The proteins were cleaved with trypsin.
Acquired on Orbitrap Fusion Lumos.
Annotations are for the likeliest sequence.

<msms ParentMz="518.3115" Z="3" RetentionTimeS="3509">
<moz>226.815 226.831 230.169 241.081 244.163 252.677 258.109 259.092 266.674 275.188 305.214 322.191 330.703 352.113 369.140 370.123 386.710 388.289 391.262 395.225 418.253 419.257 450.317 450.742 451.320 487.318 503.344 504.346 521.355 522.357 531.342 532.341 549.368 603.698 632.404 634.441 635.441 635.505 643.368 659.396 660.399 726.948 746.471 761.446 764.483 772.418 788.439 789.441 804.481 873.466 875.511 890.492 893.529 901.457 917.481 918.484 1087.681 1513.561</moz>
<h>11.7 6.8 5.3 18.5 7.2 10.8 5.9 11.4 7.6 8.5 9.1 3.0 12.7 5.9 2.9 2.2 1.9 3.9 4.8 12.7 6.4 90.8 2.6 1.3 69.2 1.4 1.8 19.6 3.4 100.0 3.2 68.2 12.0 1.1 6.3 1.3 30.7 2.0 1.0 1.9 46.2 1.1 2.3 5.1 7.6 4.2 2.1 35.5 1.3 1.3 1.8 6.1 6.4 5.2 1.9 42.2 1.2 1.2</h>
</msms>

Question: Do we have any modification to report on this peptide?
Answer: Yes, it carries a TMTpro tag on the N-terminus and a TMTpro tag on K8.

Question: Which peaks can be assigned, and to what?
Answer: y1 +K[TMTpro] at 451.320, y2 +A at 522.357, y3 +L at 635.441, y4 +E at 764.483, y5 +E at 893.529, b1 +[TMTpro]-N at 419.257, b2 +I at 532.341, b3 +Q at 660.399, b4 +E at 789.441, b5 +E at 918.484, y4-H2O at 746.471, y5-H2O at 875.511, b3-NH3 at 643.368, b4-NH3 at 772.418, b5-NH3 at 901.457, a1 at 391.262, a2 at 504.346, a3 at 632.404, a4 at 761.446, a5 at 890.492, int(EE-H2O) at 241.081, int(QE) at 258.109, int(EE) at 259.092, whole tag at 305.214

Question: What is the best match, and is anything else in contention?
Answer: [TMTpro]-NIQEELAK[TMTpro] (very strong)

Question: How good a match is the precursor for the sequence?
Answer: The error is +0.6 ppm relative to the theoretical m/z of 518.3112.

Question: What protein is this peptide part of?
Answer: Elongation factor G 2 (fusA2, Q6MP77), residues 684 to 691.

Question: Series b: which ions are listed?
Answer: b1, b2, b3, b4 and b5.

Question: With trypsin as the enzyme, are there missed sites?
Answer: Count: 0.